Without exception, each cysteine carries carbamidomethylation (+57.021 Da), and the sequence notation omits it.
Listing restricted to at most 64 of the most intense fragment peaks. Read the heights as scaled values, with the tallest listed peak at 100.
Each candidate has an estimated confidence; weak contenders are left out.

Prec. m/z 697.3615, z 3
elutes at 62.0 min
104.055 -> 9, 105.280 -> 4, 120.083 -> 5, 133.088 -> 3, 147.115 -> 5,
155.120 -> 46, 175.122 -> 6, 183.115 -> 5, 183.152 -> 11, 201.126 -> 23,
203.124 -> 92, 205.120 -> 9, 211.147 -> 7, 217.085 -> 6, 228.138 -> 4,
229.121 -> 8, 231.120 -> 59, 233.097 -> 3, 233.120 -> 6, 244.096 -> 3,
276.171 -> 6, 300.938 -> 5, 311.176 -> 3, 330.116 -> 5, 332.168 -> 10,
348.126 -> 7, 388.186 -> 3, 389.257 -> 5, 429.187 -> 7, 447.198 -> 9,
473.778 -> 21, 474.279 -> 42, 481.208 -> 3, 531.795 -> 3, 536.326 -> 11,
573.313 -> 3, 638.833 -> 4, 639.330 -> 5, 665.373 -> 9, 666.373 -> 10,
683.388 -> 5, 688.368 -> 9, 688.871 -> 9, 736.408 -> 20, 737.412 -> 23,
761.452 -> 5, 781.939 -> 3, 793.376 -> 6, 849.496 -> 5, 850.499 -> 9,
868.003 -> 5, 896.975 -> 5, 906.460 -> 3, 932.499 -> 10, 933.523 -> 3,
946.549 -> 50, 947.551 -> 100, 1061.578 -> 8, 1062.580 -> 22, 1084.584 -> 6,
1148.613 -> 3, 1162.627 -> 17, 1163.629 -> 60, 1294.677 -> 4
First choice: (-17.03)-QADHPIM(+15.99)ITGGSSIFELFK (confidence 45%); or something else (confidence 55%)
Observed mass: 2089.063 Da
Peak assignments:
104.055 → M immonium
120.083 → F immonium
147.115 → y1
276.171 → y2-H2O
389.257 → y3-H2O
665.373 → y5-H2O
683.388 → y5
896.975 → y16++
1084.584 → y10

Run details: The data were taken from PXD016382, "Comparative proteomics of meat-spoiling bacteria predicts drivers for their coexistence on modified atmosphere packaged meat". The sample: material: bacterial cells; medium: meat simulation medium; time: exponential growth phase. Proteolytic enzyme: trypsin. Acquired on Q Exactive HF-X with HCD.